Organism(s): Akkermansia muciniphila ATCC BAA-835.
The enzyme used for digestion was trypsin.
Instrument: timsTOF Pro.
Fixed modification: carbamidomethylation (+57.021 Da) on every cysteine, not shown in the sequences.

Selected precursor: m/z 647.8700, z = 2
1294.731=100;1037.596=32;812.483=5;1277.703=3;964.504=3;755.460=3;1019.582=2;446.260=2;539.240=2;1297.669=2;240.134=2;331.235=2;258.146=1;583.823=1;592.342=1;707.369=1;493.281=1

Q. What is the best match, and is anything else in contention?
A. KEPQGPLVDAIK (confidence 99%)

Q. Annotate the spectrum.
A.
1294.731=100 [precursor];1037.596=32 [y10];812.483=5 [y8];1277.703=3 [?];964.504=3 [b9];755.460=3 [y7];1019.582=2 [y10-H2O];446.260=2 [y4];539.240=2 [?];1297.669=2 [?];240.134=2 [b2-H2O];331.235=2 [y3];258.146=1 [b2];583.823=1 [y11++];592.342=1 [int(PQGPLV)];707.369=1 [?];493.281=1 [?]